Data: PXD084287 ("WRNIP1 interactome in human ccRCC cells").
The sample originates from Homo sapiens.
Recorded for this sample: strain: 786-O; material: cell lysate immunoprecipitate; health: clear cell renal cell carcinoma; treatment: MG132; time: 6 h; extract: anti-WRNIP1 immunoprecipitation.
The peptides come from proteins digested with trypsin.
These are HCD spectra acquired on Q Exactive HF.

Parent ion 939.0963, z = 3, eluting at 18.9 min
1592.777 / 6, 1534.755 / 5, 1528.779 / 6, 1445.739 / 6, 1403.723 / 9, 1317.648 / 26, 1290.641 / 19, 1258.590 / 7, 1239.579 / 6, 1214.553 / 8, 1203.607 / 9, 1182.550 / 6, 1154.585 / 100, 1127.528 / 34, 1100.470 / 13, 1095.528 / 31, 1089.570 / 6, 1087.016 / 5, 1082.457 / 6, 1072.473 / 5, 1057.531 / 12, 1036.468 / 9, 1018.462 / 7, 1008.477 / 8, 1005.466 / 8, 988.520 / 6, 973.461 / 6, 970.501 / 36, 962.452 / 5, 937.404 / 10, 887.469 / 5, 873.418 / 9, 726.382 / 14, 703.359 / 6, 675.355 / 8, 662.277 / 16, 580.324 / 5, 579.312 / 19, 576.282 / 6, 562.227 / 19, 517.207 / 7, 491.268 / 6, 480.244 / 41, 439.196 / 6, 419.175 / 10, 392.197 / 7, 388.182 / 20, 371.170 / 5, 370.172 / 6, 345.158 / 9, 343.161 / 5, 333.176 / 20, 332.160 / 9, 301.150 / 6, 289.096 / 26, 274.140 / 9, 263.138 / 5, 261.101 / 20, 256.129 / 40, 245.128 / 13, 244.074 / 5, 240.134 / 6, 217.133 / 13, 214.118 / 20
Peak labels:
* 333.18 = y3
* 480.24 = y4
* 579.31 = y5
* 726.38 = y6
* 970.50 = y8
* 1057.53 = y9
* 1154.59 = y10
* 1317.65 = y11
* 1445.74 = y12
* 1592.78 = y13
* 1005.47 = y17++
* 1127.53 = y19++
* 1214.55 = y20++
* 274.14 = b3
* 388.18 = b4
* 562.23 = b5
* 1528.78 = y13-CH4SO
* 973.46 = y17-CH4SO++
* 1095.53 = y19-CH4SO++
* 1182.55 = y20-CH4SO++
* 256.13 = b3-H2O
* 370.17 = b4-H2O
* 214.12 = int. VN
* 217.13 = int. PF-CO
* 245.13 = int. PF
* 261.10 = int. NC[+71.0371]-CO
* 289.10 = int. NC[+71.0371]
* 301.15 = int. SVN
* 332.16 = int. PFS
* 392.20 = int. PFF
* 419.18 = int. C[+71.0371]PF
* 439.20 = int. M[+15.9949]KY
* 491.27 = int. PFFV
* 576.28 = int. PSPFF
* 662.28 = int. PFSSQD
Assignment: SSVNC[+71.0371]PFSSQDM[+15.9949]KYPSPFFVFGEK
Conf.: 0.90
Theoretical neutral mass: 2814.2669 Da
Error: +0.0 ppm
Backbone bonds with an ion: 14 of 23